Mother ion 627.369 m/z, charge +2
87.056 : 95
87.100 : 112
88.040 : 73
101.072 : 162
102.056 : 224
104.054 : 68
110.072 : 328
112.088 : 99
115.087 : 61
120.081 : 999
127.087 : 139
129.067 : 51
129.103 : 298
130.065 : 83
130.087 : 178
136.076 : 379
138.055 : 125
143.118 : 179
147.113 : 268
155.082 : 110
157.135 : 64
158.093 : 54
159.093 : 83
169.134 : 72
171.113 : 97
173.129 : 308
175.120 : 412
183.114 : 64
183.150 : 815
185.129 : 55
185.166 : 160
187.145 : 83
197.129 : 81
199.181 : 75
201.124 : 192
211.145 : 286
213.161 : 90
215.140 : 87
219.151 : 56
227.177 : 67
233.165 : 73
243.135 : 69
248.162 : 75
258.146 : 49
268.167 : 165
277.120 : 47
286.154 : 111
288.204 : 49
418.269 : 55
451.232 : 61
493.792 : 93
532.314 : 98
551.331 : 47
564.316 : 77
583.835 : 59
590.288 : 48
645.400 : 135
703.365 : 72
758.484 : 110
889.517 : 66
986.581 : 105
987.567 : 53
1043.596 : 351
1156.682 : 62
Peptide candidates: {"PLGPMLLNGLTK": "99%"}
Modifications: none
Formula: C57H100N14O15S
Explained intensity: 36%
From protein: Proteasome adapter and scaffold protein ECM29 (ECPAS, Q5VYK3)
Position in protein: 393-404
Taxon: Homo sapiens
Order not shown by the fragments: G9-L10
Assignments: a2 at 183.150, y10 at 1043.596, y1-H2O at 129.103, b2 at 211.145, y1 at 147.113, y1-NH3 at 130.087, b3 at 268.167, y6 at 645.400, y7 at 758.484, y9 at 986.581, y5 at 532.314, immonium N at 87.056, y9++ at 493.792, y2 at 248.162, immonium M at 104.054, y8 at 889.517, y11 at 1156.682, y4 at 418.269

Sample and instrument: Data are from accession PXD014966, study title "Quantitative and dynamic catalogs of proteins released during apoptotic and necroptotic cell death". The biological material was derived from Homo sapiens. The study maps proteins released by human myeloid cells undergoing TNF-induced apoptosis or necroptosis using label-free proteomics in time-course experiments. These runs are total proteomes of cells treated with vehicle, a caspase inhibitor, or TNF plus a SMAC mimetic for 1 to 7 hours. Urea denaturation and sonication, DTT reduction, iodoacetamide alkylation, LysC/trypsin overnight digestion, C18 StageTip cleanup; label-free LC-MS/MS on Orbitrap instruments. The sample: time: 7 h; method: label-free. Enzyme: trypsin. The method of fragmentation was HCD.